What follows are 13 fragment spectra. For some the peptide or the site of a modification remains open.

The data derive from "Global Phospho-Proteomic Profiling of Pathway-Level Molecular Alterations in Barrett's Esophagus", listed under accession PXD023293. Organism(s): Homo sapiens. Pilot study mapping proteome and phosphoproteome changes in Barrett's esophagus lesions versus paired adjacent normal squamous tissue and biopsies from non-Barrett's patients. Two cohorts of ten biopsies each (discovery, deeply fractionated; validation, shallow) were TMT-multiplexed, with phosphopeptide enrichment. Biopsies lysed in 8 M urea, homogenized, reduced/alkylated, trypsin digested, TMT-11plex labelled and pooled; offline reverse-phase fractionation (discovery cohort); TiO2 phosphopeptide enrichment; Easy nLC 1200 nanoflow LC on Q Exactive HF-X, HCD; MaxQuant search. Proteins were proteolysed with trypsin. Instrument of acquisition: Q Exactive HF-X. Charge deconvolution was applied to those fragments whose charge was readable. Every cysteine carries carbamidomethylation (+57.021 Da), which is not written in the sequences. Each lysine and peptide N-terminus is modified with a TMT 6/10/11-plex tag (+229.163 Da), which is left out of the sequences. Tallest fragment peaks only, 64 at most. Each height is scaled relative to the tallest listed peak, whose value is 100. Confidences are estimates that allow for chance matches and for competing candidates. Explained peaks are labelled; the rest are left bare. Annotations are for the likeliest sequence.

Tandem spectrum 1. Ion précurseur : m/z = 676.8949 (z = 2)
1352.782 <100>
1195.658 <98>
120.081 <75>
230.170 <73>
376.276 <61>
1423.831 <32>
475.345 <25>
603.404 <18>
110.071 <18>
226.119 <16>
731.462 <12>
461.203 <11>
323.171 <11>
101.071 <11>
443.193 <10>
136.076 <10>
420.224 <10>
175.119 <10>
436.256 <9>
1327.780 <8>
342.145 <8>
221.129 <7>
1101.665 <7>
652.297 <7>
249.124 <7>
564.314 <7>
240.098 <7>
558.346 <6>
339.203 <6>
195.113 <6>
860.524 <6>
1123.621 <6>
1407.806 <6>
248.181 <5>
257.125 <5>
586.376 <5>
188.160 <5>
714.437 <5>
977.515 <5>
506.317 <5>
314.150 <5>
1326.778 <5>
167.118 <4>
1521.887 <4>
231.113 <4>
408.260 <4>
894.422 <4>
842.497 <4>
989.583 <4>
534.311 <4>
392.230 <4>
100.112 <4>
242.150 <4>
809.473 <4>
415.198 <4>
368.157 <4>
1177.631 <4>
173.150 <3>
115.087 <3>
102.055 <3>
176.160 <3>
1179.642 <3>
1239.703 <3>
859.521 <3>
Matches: unidentified

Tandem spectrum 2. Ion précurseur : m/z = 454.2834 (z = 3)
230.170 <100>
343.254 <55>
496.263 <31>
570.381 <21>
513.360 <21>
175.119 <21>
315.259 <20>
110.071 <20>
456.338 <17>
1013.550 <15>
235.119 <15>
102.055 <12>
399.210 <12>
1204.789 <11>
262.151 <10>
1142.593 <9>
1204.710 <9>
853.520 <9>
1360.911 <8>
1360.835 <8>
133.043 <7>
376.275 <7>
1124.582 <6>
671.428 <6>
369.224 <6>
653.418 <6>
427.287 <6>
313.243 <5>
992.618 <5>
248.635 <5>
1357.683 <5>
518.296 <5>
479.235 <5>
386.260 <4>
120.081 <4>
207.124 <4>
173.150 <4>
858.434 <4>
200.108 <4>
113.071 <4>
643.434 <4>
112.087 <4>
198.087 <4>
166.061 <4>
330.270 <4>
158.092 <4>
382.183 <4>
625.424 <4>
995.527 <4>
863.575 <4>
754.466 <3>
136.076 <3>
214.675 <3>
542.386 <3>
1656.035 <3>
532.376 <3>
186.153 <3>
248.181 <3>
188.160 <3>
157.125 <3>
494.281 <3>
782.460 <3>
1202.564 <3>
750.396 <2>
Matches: no confident match

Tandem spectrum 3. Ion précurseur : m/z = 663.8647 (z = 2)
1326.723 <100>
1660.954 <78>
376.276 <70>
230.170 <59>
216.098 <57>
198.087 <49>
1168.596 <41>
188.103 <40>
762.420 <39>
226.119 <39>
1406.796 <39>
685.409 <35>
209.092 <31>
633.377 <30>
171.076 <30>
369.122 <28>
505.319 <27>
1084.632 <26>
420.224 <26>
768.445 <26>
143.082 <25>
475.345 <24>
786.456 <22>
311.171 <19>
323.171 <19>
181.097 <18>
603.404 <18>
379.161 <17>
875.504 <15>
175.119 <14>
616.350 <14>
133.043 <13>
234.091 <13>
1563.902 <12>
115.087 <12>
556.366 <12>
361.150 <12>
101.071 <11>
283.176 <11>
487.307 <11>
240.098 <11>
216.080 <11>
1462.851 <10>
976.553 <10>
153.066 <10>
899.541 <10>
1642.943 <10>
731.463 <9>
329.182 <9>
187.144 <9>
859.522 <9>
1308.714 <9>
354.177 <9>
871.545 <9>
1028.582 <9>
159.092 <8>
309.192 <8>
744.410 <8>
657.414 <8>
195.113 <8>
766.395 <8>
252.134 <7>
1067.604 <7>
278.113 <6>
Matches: unassigned

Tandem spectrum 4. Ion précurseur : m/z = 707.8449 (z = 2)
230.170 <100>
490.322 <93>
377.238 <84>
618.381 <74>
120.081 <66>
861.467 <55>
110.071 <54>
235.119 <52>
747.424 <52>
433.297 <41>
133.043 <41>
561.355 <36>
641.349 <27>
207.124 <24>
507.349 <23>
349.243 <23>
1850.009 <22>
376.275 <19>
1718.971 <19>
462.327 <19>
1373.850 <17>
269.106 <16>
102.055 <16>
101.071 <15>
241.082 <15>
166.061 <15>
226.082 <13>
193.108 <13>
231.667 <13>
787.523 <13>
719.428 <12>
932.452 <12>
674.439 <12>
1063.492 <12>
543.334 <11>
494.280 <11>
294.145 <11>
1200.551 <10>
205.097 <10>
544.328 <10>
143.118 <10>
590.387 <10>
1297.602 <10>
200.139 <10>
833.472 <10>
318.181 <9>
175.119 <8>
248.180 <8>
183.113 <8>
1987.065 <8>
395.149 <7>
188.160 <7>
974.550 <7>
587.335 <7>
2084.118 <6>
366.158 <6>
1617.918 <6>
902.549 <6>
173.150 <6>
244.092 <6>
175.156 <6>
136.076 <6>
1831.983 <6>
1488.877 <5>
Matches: unidentified

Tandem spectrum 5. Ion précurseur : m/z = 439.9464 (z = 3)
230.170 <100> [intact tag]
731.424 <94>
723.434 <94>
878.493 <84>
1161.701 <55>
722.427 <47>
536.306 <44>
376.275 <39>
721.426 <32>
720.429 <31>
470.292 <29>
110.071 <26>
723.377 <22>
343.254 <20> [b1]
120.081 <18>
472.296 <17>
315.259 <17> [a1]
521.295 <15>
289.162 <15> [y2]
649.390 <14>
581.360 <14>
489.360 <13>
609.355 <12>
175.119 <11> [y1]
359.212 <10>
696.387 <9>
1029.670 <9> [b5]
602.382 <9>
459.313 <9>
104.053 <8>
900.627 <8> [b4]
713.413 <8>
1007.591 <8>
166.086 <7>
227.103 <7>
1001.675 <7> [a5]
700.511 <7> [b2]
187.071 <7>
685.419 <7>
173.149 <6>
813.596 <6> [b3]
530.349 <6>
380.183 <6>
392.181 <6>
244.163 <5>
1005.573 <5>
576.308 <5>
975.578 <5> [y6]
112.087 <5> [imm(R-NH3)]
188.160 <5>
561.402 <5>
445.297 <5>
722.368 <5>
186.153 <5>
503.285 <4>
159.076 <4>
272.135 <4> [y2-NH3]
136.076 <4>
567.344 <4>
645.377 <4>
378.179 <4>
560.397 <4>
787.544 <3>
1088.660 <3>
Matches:
* IKISENR | 0.65
* IKIESNR | 0.15
Different peptides fit this precursor.

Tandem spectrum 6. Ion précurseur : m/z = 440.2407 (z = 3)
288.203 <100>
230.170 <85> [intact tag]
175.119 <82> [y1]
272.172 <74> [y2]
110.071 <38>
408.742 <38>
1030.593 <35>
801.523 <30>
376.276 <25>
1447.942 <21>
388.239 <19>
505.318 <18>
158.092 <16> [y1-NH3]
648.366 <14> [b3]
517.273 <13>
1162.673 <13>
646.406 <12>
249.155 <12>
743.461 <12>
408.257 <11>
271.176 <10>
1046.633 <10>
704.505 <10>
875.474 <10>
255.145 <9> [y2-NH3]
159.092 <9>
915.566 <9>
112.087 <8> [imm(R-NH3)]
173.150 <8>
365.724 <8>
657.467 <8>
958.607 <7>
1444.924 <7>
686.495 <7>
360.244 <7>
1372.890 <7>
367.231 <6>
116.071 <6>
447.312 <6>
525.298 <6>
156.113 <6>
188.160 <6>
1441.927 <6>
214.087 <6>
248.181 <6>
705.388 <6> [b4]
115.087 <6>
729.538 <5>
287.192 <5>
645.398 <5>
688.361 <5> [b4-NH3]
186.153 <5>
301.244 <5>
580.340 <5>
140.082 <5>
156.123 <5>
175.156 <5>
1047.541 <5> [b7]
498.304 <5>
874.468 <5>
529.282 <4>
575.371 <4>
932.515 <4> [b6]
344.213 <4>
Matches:
* RFDGVQDPR | 0.75

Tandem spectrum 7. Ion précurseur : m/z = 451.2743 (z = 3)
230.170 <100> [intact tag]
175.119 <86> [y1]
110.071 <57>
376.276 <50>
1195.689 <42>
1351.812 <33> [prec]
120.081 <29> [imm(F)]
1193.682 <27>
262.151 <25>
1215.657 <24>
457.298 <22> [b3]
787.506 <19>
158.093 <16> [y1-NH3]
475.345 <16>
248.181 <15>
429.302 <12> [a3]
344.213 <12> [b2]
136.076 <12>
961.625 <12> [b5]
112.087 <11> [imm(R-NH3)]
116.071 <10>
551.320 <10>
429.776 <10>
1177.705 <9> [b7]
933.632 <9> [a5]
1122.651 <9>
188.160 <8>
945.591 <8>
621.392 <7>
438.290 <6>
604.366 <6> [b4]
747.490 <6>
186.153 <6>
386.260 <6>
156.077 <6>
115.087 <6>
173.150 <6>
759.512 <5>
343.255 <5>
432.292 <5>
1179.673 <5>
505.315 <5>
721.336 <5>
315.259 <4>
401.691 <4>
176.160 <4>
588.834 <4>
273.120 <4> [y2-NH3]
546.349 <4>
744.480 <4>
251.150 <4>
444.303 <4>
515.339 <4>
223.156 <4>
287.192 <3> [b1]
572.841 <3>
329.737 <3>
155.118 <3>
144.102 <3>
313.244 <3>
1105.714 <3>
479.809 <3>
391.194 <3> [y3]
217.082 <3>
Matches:
* GGLFKTDR | 0.85
Modified residues: only the fixed ones
Theoretical neutral mass: 1350.8025 Da
Bond coverage: 6 of 7
Taxon: Homo sapiens
Order taken from the database: T6-D7

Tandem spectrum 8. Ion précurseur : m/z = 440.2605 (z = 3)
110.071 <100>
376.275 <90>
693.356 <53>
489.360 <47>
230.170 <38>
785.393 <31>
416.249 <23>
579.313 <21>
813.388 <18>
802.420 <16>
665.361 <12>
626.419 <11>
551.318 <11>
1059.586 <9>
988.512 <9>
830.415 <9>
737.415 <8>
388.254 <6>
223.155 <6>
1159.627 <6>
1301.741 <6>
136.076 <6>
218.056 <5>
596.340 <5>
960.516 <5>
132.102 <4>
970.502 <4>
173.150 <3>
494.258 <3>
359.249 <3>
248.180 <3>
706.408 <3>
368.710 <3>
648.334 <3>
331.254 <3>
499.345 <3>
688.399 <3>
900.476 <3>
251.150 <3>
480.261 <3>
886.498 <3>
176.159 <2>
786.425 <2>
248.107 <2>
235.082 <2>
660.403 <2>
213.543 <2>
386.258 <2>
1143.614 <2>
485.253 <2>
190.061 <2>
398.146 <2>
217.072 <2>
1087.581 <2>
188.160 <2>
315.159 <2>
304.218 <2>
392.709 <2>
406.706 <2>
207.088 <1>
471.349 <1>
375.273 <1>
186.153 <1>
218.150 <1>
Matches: unknown

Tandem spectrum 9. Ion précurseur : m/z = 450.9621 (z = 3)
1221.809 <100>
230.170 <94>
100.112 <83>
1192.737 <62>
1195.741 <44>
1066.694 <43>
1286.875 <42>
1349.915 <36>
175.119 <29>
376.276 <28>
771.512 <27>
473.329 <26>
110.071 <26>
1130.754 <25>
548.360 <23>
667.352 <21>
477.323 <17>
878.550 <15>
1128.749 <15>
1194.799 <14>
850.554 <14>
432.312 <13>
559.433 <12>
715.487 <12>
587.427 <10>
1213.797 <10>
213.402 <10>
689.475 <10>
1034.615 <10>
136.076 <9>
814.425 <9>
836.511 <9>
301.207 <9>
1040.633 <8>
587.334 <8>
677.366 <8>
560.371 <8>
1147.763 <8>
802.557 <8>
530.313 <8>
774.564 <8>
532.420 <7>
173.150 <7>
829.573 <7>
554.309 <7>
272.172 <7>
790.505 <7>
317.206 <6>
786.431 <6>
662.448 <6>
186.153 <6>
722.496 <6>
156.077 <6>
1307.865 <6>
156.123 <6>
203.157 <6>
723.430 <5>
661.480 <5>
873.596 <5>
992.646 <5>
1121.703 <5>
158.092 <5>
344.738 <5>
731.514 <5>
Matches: no reliable match

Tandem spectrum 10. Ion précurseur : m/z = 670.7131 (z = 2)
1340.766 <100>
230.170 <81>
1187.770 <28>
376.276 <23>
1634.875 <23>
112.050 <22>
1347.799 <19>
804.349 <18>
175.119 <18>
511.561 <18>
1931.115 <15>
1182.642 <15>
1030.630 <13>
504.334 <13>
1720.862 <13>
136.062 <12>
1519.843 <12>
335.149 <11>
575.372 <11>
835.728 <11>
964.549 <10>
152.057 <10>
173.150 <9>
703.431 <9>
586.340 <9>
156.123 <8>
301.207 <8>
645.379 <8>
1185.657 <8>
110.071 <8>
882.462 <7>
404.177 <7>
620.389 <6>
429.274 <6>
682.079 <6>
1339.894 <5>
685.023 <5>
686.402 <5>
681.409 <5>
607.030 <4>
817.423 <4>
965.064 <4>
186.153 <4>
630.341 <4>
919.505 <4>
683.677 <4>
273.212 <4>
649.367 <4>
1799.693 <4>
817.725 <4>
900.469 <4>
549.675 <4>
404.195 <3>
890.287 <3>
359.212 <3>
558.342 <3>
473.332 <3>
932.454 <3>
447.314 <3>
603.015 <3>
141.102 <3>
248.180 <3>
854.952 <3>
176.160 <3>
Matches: no peptide assigned

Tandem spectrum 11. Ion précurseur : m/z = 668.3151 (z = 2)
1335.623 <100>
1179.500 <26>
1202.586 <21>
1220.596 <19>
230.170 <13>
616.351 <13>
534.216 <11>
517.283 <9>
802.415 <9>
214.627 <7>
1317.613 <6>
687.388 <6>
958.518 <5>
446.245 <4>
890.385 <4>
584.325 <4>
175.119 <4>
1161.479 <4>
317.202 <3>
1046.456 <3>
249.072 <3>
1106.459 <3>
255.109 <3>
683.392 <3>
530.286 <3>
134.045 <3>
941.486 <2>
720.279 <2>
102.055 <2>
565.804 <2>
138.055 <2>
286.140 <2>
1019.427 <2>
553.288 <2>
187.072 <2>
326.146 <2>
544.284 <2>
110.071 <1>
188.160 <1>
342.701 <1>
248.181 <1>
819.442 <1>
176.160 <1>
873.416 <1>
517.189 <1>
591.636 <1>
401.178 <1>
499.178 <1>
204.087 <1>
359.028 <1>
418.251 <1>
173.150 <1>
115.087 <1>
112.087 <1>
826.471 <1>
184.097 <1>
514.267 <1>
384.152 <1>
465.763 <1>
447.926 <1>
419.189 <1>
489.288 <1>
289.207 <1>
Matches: no peptide assigned

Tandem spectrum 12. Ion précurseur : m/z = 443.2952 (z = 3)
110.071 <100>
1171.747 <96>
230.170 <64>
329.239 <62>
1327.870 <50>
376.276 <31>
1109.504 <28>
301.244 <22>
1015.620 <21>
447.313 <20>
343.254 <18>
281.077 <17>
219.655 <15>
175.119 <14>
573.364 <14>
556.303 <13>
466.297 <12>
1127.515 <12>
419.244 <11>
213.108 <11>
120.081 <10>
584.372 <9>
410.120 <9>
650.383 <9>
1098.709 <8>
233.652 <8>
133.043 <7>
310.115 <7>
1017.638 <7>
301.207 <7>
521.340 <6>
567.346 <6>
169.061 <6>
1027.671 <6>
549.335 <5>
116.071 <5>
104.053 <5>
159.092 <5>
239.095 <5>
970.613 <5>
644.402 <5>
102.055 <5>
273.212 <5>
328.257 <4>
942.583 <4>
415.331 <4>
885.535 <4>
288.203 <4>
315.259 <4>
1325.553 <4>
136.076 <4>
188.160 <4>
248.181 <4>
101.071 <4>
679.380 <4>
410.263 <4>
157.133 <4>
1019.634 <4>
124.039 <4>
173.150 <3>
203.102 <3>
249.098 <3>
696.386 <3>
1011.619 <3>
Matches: no peptide assigned

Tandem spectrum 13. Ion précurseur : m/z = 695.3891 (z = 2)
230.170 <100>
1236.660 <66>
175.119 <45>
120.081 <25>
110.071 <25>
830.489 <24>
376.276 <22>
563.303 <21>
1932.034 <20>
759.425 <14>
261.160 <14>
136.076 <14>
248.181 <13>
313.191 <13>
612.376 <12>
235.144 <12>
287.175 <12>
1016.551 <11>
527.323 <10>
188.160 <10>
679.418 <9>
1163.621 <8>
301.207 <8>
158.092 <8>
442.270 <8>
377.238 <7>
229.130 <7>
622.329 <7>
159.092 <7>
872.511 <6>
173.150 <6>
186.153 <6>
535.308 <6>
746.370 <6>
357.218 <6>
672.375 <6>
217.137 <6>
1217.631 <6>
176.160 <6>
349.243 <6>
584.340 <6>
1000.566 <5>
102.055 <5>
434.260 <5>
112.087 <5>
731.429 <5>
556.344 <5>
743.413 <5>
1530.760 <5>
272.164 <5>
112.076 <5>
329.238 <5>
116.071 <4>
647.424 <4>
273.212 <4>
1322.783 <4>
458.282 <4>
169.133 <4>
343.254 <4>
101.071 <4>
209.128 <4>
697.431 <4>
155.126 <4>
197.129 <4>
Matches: not identified